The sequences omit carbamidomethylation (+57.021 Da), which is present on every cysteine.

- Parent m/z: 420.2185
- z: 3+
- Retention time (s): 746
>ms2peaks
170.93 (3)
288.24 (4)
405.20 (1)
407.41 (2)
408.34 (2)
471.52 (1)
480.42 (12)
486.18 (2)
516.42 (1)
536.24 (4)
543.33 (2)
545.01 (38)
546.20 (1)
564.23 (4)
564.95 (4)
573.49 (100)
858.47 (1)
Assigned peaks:
288.24 → y2 +LR
480.42 → y7^2+
545.01 → y8^2+ +E
573.49 → y9^2+ +G
170.93 → b2 +LG
564.23 → y9-18^2+
Interpretation: LGEERQEELR [0.99]
Theoretical neutral mass: 1257.6313 Da
Precursor mass error: +1.9 ppm
Intensity explained: 88%
Bonds covered: 4 of 9
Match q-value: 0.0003
From protein: Translation initiation factor IF-2 (infB, B2UQQ3)
Residues: 447-456
Organism: Akkermansia muciniphila
Stretches of unproven order: E4-E8, L9-R10

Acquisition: The specimen is from Akkermansia muciniphila ATCC BAA-835. Sample conditions: strain: Muc T (ATCC BAA-835); material: cells; genotype: wild type; medium: basal medium with 0.5% purified mucin; time: 15 h. The digesting enzyme was trypsin. Acquisition: CID on LTQ Orbitrap. Fragment tolerance: 0.5 m/z.